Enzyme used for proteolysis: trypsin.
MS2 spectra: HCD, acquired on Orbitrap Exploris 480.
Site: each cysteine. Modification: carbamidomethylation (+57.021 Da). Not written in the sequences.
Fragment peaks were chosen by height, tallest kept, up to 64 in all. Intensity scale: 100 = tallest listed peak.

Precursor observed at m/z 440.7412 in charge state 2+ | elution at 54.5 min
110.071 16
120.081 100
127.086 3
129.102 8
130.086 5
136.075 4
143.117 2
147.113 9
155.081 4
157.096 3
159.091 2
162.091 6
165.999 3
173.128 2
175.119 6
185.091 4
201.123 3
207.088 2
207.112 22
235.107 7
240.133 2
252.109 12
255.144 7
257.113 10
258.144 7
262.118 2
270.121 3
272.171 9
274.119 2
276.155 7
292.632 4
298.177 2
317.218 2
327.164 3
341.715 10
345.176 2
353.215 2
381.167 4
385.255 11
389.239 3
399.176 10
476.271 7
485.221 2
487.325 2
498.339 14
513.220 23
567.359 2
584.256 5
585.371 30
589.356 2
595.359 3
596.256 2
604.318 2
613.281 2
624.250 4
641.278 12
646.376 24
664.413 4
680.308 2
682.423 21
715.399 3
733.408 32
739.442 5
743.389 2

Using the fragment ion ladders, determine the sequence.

The precursor sits at m/z 440.7412 with charge 2+, so the neutral mass is 879.468 Da.

y series, reading in from the C-terminus, initial value water plus a proton (19.018):
y1 147.113: +128.095 = K
y2 276.155: +129.042 = E
y3 389.239: +113.084 = L/I
y4 476.271: +87.032 = S
y5 589.356: +113.085 = L/I
y6 646.376: +57.020 = G
y7 733.408: +87.032 = S
Delta (MH+ - last y): 147.07 = F

matched_peptide = FSGLSIEK; calculated_mass = 879.470 Da. The ladders do not distinguish L from I.

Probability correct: 99%
Peak labels:
  120.081 imm F
  733.408 y7
  646.376 y6
  207.112 a2
  147.113 y1
  129.102 y1-H2O
  476.271 y4
  258.144 y2-H2O
  235.107 b2
  276.155 y2
  130.086 y1-NH3
  201.123 int. LS
  389.239 y3
  715.399 y7-H2O
  274.119 b3-H2O
  589.356 y5
  345.176 int. SGLS
  173.128 int. LS-CO
Further peaks fit a co-eluting peptide: HNFNAGPSILPR (3+, m/z 441.57): y1 175.119, b2 252.109, y2 272.171, y3 385.255, b3 399.176, y4 498.339, b4 513.220, b5 584.256, y5 585.371, b6 641.278, y6 682.423, y7 739.442